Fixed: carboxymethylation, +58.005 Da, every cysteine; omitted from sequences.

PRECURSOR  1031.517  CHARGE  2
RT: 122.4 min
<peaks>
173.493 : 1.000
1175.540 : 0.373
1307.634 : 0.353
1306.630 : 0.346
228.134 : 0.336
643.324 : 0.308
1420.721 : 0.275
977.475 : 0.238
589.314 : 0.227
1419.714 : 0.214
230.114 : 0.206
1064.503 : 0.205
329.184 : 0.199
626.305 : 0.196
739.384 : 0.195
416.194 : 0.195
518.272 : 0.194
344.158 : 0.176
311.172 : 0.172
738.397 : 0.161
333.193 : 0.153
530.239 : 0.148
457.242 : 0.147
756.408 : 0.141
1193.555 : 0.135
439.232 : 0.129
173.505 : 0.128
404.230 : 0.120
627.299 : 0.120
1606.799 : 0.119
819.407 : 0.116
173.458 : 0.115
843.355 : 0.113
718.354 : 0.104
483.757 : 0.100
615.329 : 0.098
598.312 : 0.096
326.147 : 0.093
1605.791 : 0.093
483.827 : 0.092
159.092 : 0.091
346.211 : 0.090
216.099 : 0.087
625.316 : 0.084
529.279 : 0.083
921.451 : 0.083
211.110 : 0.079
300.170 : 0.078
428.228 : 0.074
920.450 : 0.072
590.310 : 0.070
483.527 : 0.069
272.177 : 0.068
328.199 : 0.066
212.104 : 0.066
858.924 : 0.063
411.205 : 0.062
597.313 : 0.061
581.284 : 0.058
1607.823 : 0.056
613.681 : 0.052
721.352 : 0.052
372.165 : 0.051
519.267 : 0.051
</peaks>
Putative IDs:
* INTQWLLT(fo)SGTTEANAWK - strong
PTMs: formylation on T8 | Theoretical neutral mass: 2061.0167 Da | Matched intensity: 72% | Cleavages seen: 15 of 17 | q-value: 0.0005 | Organism: Streptomyces avidinii | Neutral mass: 2061.019 Da
Fragment annotation: 159.092 immonium W, 211.110 b2-NH3, 212.104 TQ-H2O internal, 216.099 NT internal, 228.134 b2, 230.114 TQ internal, 272.177 WL-CO internal, 300.170 WL internal, 311.172 b3-H2O, 326.147 NTQ-H2O internal, 329.184 b3, 333.193 y2, 344.158 NTQ internal, 372.165 NAW internal, 404.230 y3, 416.194 TQW internal, 428.228 QWL internal, 439.232 b4-H2O, 457.242 b4, 518.272 y4, 529.279 TQWL internal, 530.239 NTQW internal, 589.314 y5, 615.329 a5, 625.316 b5-H2O, 643.324 b5, 718.354 y6, 738.397 b6-H2O, 739.384 b6-NH3, 756.408 b6, 819.407 y7, 858.924 y15-NH3++, 920.450 y8, 921.451 y8 M+1, 977.475 y9, 1064.503 y10, 1175.540 y11-H2O, 1193.555 y11, 1306.630 y12, 1307.634 y12 M+1, 1419.714 y13, 1420.721 y13 M+1, 1605.791 y14, 1606.799 y14 M+1

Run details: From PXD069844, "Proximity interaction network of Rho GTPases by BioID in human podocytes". This one is from Homo sapiens. The sample: material: immortalized podocytes, streptavidin pulldown; treatment: BioID bait Rac1; genotype: nucleotide-free mutant. Peptides were produced with trypsin as the protease. Which instrument? Orbitrap Fusion.